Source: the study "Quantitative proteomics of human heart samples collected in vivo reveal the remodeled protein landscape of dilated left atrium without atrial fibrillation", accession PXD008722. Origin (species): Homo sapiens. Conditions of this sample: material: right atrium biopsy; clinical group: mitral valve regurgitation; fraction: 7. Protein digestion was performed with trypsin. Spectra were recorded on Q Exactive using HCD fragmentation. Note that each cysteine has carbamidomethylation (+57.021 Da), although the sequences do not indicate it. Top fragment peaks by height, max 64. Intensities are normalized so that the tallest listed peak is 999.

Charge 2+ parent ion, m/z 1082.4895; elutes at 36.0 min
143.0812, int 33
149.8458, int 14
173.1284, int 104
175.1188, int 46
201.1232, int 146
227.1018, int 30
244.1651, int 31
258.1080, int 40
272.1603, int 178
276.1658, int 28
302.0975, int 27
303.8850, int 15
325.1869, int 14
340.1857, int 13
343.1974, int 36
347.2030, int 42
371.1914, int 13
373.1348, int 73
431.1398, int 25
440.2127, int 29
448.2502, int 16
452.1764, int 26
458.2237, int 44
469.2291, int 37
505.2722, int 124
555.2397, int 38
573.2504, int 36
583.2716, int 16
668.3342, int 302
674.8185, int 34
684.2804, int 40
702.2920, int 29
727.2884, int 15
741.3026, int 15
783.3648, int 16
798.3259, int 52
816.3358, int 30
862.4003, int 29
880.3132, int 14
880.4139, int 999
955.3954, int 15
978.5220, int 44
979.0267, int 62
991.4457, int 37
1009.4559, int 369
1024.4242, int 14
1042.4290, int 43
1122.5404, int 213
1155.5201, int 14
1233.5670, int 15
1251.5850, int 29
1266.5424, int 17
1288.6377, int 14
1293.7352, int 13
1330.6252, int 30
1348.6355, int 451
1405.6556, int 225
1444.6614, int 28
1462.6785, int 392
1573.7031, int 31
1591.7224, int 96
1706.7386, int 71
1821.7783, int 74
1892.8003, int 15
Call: SLAADDEGGPELEPDYGTATR, 99%
Modified residues: none
Chemical formula: C90H138N24O38
Theoretical neutral mass: 2162.9604 Da
Precursor mass error: +1.9 ppm
Backbone bonds with an ion: 19 of 20
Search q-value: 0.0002
Protein match: Splicing regulator ARVCF (ARVCF, O00192)
Location: 267-287
Taxon: Homo sapiens
Measured neutral mass: 2162.964 Da
Order not shown by the fragments: S1-L2
Assigned peaks:
mz,ion
175.1188,y1
276.1658,y2
347.2030,y3
448.2502,y4
505.2722,y5
668.3342,y6
783.3648,y7
880.4139,y8
1009.4559,y9
1122.5404,y10
1251.5850,y11
1348.6355,y12
674.8185,y12²⁺
1405.6556,y13
1462.6785,y14
1591.7224,y15
1706.7386,y16
1821.7783,y17
1892.8003,y18
201.1232,b2
272.1603,b3
343.1974,b4
458.2237,b5
573.2504,b6
702.2920,b7
816.3358,b9
1042.4290,b11
1155.5201,b12
862.4003,y8-H2O
991.4457,y9-H2O
1233.5670,y11-H2O
1330.6252,y12-H2O
1444.6614,y14-H2O
1573.7031,y15-H2O
325.1869,b4-H2O
440.2127,b5-H2O
555.2397,b6-H2O
684.2804,b7-H2O
741.3026,b8-H2O
798.3259,b9-H2O
1024.4242,b11-H2O
1266.5424,b13-H2O
173.1284,a2
244.1651,a3
143.0812,int(AA)
227.1018,int(PE)
258.1080,int(AAD)
302.0975,int(ADD)
340.1857,int(PEL)
371.1914,int(LAAD)
373.1348,int(AADD)
431.1398,int(ADDE)
469.2291,int(PELE)